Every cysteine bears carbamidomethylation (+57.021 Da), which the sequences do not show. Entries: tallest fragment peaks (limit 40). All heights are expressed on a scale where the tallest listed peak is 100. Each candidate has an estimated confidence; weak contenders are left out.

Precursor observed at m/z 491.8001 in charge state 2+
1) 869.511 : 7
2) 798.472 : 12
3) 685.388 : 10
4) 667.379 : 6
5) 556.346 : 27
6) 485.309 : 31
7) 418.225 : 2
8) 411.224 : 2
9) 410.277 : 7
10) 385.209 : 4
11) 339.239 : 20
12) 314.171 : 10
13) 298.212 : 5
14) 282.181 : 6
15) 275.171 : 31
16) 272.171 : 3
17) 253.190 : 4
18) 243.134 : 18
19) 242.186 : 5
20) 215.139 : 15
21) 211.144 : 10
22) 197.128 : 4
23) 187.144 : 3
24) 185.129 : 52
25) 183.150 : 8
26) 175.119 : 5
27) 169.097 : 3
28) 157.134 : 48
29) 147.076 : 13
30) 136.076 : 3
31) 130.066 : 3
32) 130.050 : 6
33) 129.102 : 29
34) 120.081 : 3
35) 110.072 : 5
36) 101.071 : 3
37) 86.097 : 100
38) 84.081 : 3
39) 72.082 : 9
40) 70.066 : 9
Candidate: LALEAPIKQ
Reliability: confident
Also possible: -
Modified residues: none | Calculated monoisotopic mass: 981.5859 Da | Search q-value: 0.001 | Peptide ends: one end was not made by the enzyme | Stretches of unproven order: P6-I7
What each peak is: 70.066 Imm-P, 84.081 Imm-K-NH3, 86.097 Imm-L/I, 101.071 Imm-Q, 130.050 y1-NH3+, 147.076 y1+, 157.134 a2+, 169.097 internal AP, 183.150 internal PI-CO, 185.129 b2+, 211.144 internal PI, 215.139 internal LE-CO, 242.186 internal IK, 243.134 internal LE, 275.171 y2+, 282.181 internal API, 298.212 b3+, 314.171 internal ALE, 339.239 internal PIK, 385.209 internal ALEA, 410.277 internal APIK, 411.224 internal LEAP, 485.309 y4+, 556.346 y5+, 667.379 y6-H2O+, 685.388 y6+, 798.472 y7+, 869.511 y8+

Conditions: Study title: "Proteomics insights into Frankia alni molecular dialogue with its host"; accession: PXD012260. Taxon: Frankia alni ACN14a. Recorded for this sample: strain: ACN14a. Digestion of the proteins employed trypsin. Tandem mass spectra were obtained on Q Exactive.